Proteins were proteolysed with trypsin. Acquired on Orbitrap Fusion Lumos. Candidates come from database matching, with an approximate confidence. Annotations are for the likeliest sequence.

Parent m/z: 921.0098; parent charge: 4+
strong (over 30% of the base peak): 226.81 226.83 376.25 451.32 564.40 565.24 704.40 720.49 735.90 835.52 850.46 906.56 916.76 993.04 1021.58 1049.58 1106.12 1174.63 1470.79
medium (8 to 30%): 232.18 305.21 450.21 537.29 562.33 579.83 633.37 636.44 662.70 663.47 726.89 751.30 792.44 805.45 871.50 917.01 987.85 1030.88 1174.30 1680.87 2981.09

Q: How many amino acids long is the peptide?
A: Residue count: 27.

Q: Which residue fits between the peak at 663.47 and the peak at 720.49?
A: Here the gap is 57.02, a match for glycine (G) with its residue mass of 57.02.

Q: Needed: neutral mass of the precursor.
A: Using (m/z − 1.00728) × 4, the mass is 3680.010 Da.

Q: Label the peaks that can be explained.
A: 564.40: y_2+ | 451.32: y_1+ | 735.90: y_12++ | 1106.12: b_15++ | 1049.58: b_14++ | 720.49: y_4+ | 1470.79: y_12+ | 906.56: y_6+ | 993.04: b_13++ | 835.52: y_5+ | 704.40: b_4+ | 1021.58: y_7+ | 376.25: b_1+ | 916.76: parent-NH3++++ | 565.24: internal PTGGHD | 805.45: b_5+ | 633.37: b_3+ | 987.85: b_23+++ | 726.89: y_12-H2O++ | 305.21: intact tag | 917.01: parent-NH3++++ 13C | 871.50: b_11++ | 579.83: y_8++ | 792.44: y_13++ | 562.33: b_2+ | 663.47: y_3+ | 450.21: internal PTGGH

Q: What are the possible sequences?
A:
#1 (tmtpro)-AWAATQSAAFK(tmtpro)NEIIPTGGHDADGVLK(tmtpro) (confidence 0.99)

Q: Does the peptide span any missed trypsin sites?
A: Total missed: 1 (after K11).

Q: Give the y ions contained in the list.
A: y1, y2, y3, y4, y5, y6, y7, y8, y12 and y13.